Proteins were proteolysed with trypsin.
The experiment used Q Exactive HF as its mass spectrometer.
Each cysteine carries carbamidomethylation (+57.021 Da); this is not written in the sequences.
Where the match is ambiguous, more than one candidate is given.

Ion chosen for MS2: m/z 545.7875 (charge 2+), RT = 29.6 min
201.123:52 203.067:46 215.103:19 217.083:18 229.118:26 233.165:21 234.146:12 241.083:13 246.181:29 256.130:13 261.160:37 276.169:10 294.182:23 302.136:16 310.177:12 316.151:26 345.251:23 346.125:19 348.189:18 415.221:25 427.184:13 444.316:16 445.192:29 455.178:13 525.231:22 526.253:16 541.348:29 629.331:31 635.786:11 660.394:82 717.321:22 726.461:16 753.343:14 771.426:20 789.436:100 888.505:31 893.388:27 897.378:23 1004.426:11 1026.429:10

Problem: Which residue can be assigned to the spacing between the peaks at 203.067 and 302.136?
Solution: Subtraction gives 99.069, which matches the residue mass of valine (V) (99.068).

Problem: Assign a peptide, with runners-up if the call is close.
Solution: SDVESEVVVK
Probability correct: 99%

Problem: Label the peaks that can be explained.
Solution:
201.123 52 n/a
203.067 46 b2+
215.103 19 n/a
217.083 18 n/a
229.118 26 n/a
233.165 21 n/a
234.146 12 n/a
241.083 13 n/a
246.181 29 y2+
256.130 13 n/a
261.160 37 n/a
276.169 10 n/a
294.182 23 n/a
302.136 16 b3+
310.177 12 n/a
316.151 26 int. VES
345.251 23 y3+
346.125 19 int. ESE
348.189 18 n/a
415.221 25 int. SEVV
427.184 13 n/a
444.316 16 y4+
445.192 29 int. VESE
455.178 13 n/a
525.231 22 n/a
526.253 16 n/a
541.348 29 n/a
629.331 31 n/a
635.786 11 n/a
660.394 82 y6+
717.321 22 n/a
726.461 16 n/a
753.343 14 n/a
771.426 20 y7-H2O+
789.436 100 y7+
888.505 31 y8+
893.388 27 n/a
897.378 23 n/a
1004.426 11 n/a
1026.429 10 n/a